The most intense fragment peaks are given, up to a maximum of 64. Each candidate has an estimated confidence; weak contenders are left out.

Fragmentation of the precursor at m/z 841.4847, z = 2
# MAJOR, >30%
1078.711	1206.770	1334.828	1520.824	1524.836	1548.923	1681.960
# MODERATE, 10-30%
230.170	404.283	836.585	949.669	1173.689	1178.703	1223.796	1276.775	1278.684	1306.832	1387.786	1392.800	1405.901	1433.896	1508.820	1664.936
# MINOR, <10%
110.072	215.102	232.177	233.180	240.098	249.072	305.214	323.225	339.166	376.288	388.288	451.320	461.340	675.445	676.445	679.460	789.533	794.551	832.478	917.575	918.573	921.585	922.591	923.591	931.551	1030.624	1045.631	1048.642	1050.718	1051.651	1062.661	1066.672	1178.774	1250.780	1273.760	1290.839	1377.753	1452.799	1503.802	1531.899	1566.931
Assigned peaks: y2 at 249.072 | tag ion at 305.214 | a1 at 376.288 | b1 at 404.283 | prec-H2O++ at 832.478 | b2 at 836.585 | b3 at 949.669 | a4 at 1050.718 | b4 at 1078.711 | a5 at 1178.774 | b5 at 1206.770 | y8 at 1278.684 | a6 at 1306.832 | b6 at 1334.828 | a7 at 1405.901 | b7 at 1433.896 | b8-NH3 at 1531.899 | b8 at 1548.923 | prec at 1681.960
Potential peptides:
1. [TMTpro]-VK[TMTpro]LEQQVDD, probability 99%
Formula: C61[13C]14H126N14[15N]4O24; Calculated monoisotopic mass: 1680.9543 Da; Error: +0.3 ppm; Precursor neutral mass: 1680.955 Da

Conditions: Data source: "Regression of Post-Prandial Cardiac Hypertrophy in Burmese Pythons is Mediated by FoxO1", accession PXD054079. Sample origin: Python bivittatus. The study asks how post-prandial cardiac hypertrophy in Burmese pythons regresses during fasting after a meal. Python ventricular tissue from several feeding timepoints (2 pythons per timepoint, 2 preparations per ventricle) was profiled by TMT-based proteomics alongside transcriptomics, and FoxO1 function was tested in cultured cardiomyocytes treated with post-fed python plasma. Experimental condition: material: heart ventricle tissue; mixed: pooled feeding timepoints (TMT multiplex). The protease used was trypsin. The instrument was Q Exactive HF-X. The peak lists were processed by MaxQuant, which moves fragments of known charge to their 1+ m/z.